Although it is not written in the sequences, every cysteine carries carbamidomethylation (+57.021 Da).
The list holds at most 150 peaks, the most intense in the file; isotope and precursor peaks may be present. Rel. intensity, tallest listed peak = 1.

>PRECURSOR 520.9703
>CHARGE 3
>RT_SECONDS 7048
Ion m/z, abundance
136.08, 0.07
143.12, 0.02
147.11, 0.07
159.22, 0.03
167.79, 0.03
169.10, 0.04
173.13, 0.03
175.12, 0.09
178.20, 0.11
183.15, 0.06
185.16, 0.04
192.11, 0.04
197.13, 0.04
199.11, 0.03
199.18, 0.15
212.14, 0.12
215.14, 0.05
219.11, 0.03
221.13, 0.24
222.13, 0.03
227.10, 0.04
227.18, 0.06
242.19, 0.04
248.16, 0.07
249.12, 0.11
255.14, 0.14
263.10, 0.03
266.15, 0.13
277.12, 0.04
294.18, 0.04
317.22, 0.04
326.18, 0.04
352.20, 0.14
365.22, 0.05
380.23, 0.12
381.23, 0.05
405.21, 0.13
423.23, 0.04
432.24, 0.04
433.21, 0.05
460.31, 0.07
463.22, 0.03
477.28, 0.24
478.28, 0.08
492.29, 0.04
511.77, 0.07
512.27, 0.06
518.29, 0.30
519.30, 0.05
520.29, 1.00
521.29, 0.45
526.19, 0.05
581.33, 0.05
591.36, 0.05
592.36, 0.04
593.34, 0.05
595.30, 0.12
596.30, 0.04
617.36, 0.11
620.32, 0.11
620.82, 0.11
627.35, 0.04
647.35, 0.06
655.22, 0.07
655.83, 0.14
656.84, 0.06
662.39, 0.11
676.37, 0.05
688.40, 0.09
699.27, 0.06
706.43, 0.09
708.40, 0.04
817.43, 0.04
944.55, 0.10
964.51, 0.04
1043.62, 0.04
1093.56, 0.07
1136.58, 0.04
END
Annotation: y1 (175.12), a2 (199.18), b2 (227.18), y3 (405.21), y4 (518.29), y4 13C (519.30), y5 (617.36), y6 (688.40), y7 (817.43), b8 (944.55), y8 (964.51), b9 (1043.62), y9 (1093.56)
Suggested sequence: LLLKEFEAVLTER, 99%
Modified residues: none
Calculated monoisotopic mass: 1559.8923 Da
Organism: Homo sapiens
Precursor neutral mass: 1559.889 Da
Residues the ladder does not order: L3-K4, T11-E12

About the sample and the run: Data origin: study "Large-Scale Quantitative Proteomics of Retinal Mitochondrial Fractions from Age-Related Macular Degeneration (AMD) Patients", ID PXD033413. Derived from Homo sapiens. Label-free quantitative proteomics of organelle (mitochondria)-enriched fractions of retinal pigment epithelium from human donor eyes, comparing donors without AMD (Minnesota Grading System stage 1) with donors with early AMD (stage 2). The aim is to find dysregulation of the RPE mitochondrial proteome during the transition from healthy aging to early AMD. Experimental condition: material: retinal pigment epithelium, organelle-enriched fraction; clinical group: no AMD (Minnesota Grading System stage 1). Digestion was done with trypsin. Measured on Orbitrap Fusion Lumos.